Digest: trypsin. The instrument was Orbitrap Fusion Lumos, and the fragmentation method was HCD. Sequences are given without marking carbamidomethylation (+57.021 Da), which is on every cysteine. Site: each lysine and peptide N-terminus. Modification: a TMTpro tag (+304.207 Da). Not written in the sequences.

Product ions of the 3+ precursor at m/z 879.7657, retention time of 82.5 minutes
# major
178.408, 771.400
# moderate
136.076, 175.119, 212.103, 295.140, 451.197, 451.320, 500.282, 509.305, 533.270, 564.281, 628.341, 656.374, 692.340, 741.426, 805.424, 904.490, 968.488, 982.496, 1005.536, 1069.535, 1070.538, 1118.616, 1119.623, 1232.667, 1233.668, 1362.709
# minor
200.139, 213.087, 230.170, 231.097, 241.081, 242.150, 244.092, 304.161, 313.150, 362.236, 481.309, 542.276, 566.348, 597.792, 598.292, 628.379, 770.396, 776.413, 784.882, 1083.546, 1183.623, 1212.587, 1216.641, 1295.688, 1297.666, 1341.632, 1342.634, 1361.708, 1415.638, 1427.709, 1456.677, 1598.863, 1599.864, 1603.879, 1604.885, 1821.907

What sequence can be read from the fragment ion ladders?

Precursor m/z 879.7657, charge 3+, neutral mass 2636.275 Da.

Take water plus a proton (19.018) as the start and read the y series from the C-terminus:
y1 175.119: +156.101 = R
y2 304.161: +129.042 = E
y3 451.197: +147.036 = M(+15.99)
y4 564.281: +113.084 = L/I
y5 692.340: +128.059 = Q
y6 805.424: +113.084 = L/I
y7 968.488: +163.064 = Y
y8 1069.535: +101.047 = T
Spacing between the final y ion and MH+: 1567.75 = unidentified residues

b ladder, starting at 1.007 for a proton, read from the N-terminus:
b1 362.236: +361.229 = G with the terminal +304.21
b2 509.305: +147.069 = F
b3 656.374: +147.069 = F
b4 771.400: +115.026 = D
b6 982.496: +211.096 = possibly N + P
b7 1083.546: +101.050 = T
b8 1212.587: +129.041 = E
b9 1341.632: +129.045 = E

Joining the ladders at b 1341.632 and y 1069.535: 227.12 = possibly A + R, or L/I + N, or Q + V

Result: GFFD{211.096}TEE{227.12}TYLQLM(+15.99)ER, incomplete where a mass is shown. L is written for L/I.

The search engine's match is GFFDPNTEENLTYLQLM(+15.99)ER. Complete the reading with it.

Gap 211.096 -> PN (211.096)
Gap 227.12 -> NL (227.127)
The peptide's calculated mass is 2636.275 Da.

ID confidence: secure
Peak assignments: y1 (175.119), y2 (304.161), y3 (451.197), y4 (564.281), y5 (692.340), y6 (805.424), y7 (968.488), y8 (1069.535), b1 (362.236), b2 (509.305), b3 (656.374), b4 (771.400), b6 (982.496), b7 (1083.546), b8 (1212.587), b9 (1341.632), y4-CH4SO (500.282), y5-CH4SO (628.341), y6-CH4SO (741.426), y7-CH4SO (904.490), y8-CH4SO (1005.536), y9-CH4SO (1118.616), y10-CH4SO (1232.667), y11-CH4SO (1361.708), a2 (481.309), a3 (628.379), int PN (212.103), int DP (213.087), int TE (231.097), int LQ (242.150), int EN (244.092), int PNT-H2O (295.140), int PNT (313.150), Imm-Y (136.076), y8 M+1 (1070.538), y9-CH4SO M+1 (1119.623), y10-CH4SO M+1 (1233.668), b9 M+1 (1342.634), y11-CH4SO M+1 (1362.709)